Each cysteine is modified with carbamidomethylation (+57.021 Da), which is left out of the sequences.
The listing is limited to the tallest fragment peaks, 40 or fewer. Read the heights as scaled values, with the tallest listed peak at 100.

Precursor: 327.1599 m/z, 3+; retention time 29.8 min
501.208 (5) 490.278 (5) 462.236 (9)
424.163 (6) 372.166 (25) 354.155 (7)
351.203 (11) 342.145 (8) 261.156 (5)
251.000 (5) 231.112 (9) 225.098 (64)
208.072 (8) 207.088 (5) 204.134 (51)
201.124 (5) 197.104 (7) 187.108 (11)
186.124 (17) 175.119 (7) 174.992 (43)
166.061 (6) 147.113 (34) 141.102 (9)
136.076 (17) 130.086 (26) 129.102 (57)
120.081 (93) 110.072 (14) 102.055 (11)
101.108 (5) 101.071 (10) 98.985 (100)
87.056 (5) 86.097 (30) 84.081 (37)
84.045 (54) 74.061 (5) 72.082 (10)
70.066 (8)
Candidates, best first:
1. SHFEQFGK | 0.99
PTMs: none
Theoretical neutral mass: 978.4559 Da
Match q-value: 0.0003
Source protein: RRM domain-containing protein (sqd-1, Q4W5P0)
Location: 128-135
Protein's organism: Caenorhabditis elegans
Neutral mass: 978.458 Da
Peak labels:
| m/z | ion |
|---|---|
| 74.061 | y1 2+ |
| 84.045 | imm(E-H2O) |
| 84.081 | imm(K-NH3) |
| 101.071 | imm(Q) |
| 101.108 | imm(K) |
| 102.055 | imm(E) |
| 110.072 | imm(H) |
| 120.081 | imm(F) |
| 129.102 | y1-H2O |
| 130.086 | y1-NH3 |
| 147.113 | y1 |
| 186.124 | y2-H2O |
| 187.108 | y2-NH3 |
| 197.104 | a2 |
| 204.134 | y2 |
| 207.088 | b2-H2O |
| 225.098 | b2 |
| 351.203 | y3 |
| 354.155 | b3-H2O |
| 372.166 | b3 |
| 462.236 | y4-NH3 |
| 501.208 | b4 |

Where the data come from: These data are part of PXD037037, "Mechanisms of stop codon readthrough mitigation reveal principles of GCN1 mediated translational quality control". Species listed for the study: Caenorhabditis elegans and Homo sapiens. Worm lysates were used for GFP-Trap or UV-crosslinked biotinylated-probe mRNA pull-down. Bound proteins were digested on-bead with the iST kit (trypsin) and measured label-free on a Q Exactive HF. Enzyme used for proteolysis: trypsin. Run on Q Exactive HF, fragmented with HCD.